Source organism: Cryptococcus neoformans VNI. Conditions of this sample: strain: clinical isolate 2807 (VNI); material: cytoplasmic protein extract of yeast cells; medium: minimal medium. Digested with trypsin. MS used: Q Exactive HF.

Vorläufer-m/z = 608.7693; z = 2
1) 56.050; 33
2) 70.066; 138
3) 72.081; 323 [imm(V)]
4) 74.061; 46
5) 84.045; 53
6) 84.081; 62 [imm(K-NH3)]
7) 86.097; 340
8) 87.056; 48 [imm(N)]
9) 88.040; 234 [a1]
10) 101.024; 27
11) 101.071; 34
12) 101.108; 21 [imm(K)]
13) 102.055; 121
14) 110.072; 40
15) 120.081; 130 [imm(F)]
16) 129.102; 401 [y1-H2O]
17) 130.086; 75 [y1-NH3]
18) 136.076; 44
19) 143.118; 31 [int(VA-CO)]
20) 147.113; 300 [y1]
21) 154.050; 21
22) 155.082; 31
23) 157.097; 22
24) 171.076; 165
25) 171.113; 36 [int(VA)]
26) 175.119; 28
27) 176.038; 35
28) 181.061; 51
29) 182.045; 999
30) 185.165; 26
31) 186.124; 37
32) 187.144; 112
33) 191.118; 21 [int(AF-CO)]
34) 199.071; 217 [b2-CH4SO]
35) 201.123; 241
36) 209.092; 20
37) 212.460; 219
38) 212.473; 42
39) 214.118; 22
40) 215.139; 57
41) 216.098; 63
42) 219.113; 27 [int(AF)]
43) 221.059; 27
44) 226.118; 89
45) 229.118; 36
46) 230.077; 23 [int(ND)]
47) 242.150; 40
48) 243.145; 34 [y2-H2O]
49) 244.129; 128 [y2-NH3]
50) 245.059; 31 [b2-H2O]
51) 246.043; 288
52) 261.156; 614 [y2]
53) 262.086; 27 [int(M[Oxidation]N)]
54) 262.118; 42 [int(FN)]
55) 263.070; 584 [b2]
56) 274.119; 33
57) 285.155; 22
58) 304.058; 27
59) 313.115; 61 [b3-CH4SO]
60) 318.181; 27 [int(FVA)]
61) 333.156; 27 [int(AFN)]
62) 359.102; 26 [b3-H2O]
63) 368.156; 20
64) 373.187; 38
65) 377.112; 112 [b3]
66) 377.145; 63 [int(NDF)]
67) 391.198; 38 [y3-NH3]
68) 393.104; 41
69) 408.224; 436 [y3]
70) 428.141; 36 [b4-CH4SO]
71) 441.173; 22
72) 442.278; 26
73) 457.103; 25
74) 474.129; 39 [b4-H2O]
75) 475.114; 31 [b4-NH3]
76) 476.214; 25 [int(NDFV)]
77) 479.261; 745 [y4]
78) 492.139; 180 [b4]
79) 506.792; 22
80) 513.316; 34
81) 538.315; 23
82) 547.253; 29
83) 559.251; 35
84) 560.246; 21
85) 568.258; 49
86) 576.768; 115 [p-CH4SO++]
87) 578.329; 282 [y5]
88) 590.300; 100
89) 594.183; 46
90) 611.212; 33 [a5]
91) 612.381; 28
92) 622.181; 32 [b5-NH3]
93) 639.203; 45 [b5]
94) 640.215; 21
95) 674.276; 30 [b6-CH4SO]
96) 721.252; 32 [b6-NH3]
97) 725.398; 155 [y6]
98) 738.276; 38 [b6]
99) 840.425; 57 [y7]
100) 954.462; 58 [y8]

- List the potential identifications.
  DM[Oxidation]NDFVAFNK (0.99)

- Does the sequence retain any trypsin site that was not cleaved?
  No missed cleavages.